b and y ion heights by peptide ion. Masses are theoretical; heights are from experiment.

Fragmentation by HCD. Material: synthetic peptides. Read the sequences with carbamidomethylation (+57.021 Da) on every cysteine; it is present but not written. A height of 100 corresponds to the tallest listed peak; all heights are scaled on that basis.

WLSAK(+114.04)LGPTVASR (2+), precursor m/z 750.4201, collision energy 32
-----
• 175.119 7 y1
• 262.151 4 y2
• 300.171 19 b2
• 333.188 11 y3
• 387.203 11 b3
• 432.257 3 y4
• 458.240 2 b4
• 521.804 8 y9^2+
• 533.304 10 y5
• 600.838 8 y11^2+
• 630.357 27 y6
• 657.380 3 y12^2+
• 687.378 100 y7
• 700.378 7 b5
• 800.462 71 y8
• 813.462 5 b6
• 870.483 3 b7
• 1042.600 22 y9
• 1113.637 15 y10
• 1200.670 56 y11
• 1313.754 5 y12
-----

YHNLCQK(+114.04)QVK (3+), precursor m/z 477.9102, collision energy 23
-----
• 147.113 97 y1
• 246.181 45 y2
• 301.130 85 b2
• 308.692 11 y4^2+
• 344.647 45 b5^2+
• 372.722 8 y5^2+
• 374.240 47 y3
• 408.677 16 b6^2+
• 415.172 22 b3
• 452.737 47 y6^2+
• 509.279 35 y7^2+
• 528.257 48 b4
• 529.745 60 b7^2+
• 566.301 70 y8^2+
• 593.775 61 b8^2+
• 616.378 100 y4
• 634.830 82 y9^2+
• 643.309 94 b9^2+
• 688.287 44 b5
• 744.436 77 y5
• 816.346 39 b6
• 904.467 18 y6
• 1058.484 10 b7
-----

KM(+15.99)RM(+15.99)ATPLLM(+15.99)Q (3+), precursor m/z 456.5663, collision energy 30
-----
• 147.076 65 y1
• 294.112 23 y2
• 376.183 12 b6^2+
• 407.196 6 y3
• 424.710 8 b7^2+
• 481.252 99 b8^2+
• 537.794 100 b9^2+
• 611.311 11 b10^2+
• 751.359 6 b6
• 961.496 5 b8
-----

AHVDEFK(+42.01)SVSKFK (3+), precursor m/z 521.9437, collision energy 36
-----
• 147.113 24 y1
• 209.103 100 b2
• 294.181 39 y2
• 308.172 49 b3
• 348.208 3 y6^2+
• 422.276 12 y3
• 423.199 35 b4
• 435.211 3 b7^2+
• 506.795 5 y8^2+
• 509.308 60 y4
• 552.241 50 b5
• 608.377 32 y5
• 628.830 4 y10^2+
• 695.409 100 y6
• 699.310 40 b6
• 865.514 25 y7
• 869.415 5 b7
• 956.447 3 b8
• 1012.583 4 y8
-----

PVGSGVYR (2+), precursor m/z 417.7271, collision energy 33
-----
• 175.119 15 y1
• 197.128 9 b2
• 254.150 2 b3
• 338.182 2 y2
• 494.272 5 y4
• 581.304 6 y5
• 638.326 100 y6
• 737.394 48 y7
-----

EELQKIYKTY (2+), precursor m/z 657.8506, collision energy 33
-----
• 182.081 64 y1
• 259.092 91 b2
• 283.129 100 y2
• 372.177 15 b3
• 408.237 3 y6^2+
• 411.224 44 y3
• 472.266 4 y7^2+
• 500.235 16 b4
• 516.790 2 b8^2+
• 528.808 19 y8^2+
• 567.314 29 b9^2+
• 574.287 33 y4
• 593.329 11 y9^2+
• 628.330 13 b5
• 687.371 23 y5
• 741.414 47 b6
• 815.466 52 y6
• 904.477 31 b7
• 943.525 19 y7
• 1032.572 10 b8
• 1056.609 16 y8
• 1133.620 3 b9
-----

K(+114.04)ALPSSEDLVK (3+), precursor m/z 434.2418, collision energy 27
-----
• 147.113 19 y1
• 246.181 6 y2
• 262.663 2 b4^2+
• 314.182 57 b2
• 345.687 3 y6^2+
• 359.265 8 y3
• 427.266 97 b3
• 437.729 100 y8^2+
• 474.292 19 y4
• 524.319 2 b4
• 603.335 19 y5
• 611.351 4 b5
• 690.367 45 y6
• 698.383 5 b6
• 777.399 46 y7
• 874.452 55 y8
-----